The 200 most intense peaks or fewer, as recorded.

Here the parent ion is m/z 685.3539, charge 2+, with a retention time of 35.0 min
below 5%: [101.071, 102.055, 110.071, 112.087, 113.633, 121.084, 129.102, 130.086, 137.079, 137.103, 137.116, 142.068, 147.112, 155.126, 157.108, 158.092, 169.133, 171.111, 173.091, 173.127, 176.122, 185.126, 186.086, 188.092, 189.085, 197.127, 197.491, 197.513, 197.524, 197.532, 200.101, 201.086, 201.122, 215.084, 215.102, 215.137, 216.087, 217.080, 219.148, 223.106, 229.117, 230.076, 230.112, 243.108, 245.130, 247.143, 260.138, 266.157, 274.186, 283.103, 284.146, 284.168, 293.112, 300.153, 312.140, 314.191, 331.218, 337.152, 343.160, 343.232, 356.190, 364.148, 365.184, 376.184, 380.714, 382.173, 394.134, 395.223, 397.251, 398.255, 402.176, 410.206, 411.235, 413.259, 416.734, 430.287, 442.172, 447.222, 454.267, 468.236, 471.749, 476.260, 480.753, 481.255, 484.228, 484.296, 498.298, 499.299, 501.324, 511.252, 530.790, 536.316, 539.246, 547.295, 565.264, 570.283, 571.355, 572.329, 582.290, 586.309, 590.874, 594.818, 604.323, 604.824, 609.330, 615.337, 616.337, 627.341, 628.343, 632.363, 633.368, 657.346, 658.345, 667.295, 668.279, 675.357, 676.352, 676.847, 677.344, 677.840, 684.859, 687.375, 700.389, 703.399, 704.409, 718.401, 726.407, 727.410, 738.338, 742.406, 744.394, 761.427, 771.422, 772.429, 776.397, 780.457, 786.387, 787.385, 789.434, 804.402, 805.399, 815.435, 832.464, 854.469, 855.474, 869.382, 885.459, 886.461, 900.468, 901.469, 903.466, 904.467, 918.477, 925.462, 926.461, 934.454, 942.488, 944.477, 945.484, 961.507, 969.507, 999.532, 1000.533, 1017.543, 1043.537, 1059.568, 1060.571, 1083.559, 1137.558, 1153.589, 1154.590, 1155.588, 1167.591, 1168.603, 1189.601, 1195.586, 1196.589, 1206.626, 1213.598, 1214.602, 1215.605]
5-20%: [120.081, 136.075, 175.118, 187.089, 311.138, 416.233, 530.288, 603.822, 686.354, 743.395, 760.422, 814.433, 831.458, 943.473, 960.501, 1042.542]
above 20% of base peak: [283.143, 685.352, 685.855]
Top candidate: YFVEAGAMAVRR
Est. probability: 0.99
Calculated mass: 1368.6972 Da; Backbone bonds with an ion: 11 of 11; Taxon: Homo sapiens; Order not shown by the fragments: none
Interpreted peaks: y1 = 175.12, y2 = 331.22, y3 = 430.29, y4 = 501.32, y5 = 632.36, y6 = 703.40, y7 = 760.42, y7^2 = 380.71, y8 = 831.46, y8^2 = 416.23, y9 = 960.50, y9^2 = 480.75, y10 = 1059.57, y10^2 = 530.29, y11 = 1206.63, y11^2 = 603.82, b2 = 311.14, b3 = 410.21, b4 = 539.25, b7 = 738.34, b8 = 869.38, b11 = 1195.59, y1-H2O = 157.11, y1-NH3 = 158.09, y2-NH3 = 314.19, y3-NH3 = 413.26, y4-NH3 = 484.30, y5-NH3 = 615.34, y7-NH3 = 743.40, y8-NH3 = 814.43, y9-H2O = 942.49, y9-NH3 = 943.47, y9-H2O^2 = 471.75, y10-NH3 = 1042.54, y11-NH3 = 1189.60, y11-H2O^2 = 594.82, a2 = 283.14, a4 = 511.25, a11 = 1167.59, p-H2O^2 = 676.35, p^2 = 685.35, int(AV) = 171.11, int(EA-CO) = 173.09, int(AGA) = 200.10, int(EA) = 201.09, int(VE-CO) = 201.12, int(FV-CO) = 219.15, int(VE) = 229.12, int(FV) = 247.14, int(VEA) = 300.15, int(FVE) = 376.18, int(FVEA) = 447.22, imm E = 102.06, imm R-NH3 = 112.09, imm F = 120.08, imm Y = 136.08, imm F isotope = 121.08, imm Y isotope = 137.08, y1 isotope = 176.12, a2 isotope = 284.15, b2 isotope = 312.14, y8^2 isotope = 416.73, y9^2 isotope = 481.26, y10^2 isotope = 530.79, y11^2 isotope = 604.32, y11^2 2nd isotope = 604.82, y5-NH3 isotope = 616.34, y5 isotope = 633.37, p-H2O^2 isotope = 676.85, p-H2O^2 2nd isotope = 677.34, p^2 isotope = 685.86, p^2 2nd isotope = 686.35, y6 isotope = 704.41, y7-NH3 isotope = 744.39, y7 isotope = 761.43, y8-NH3 isotope = 815.44, y8 isotope = 832.46, y9-NH3 isotope = 944.48, y9-NH3 2nd isotope = 945.48, y9 isotope = 961.51, y10-NH3 isotope = 1043.54, y10 isotope = 1060.57, a11 isotope = 1168.60, b11 isotope = 1196.59

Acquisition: The specimen is from Homo sapiens. The sample: strain: HEK293; material: cells; extract: total proteome; method: SILAC labelling; fraction: 11. Digestion protease: trypsin. Fragmentation by HCD.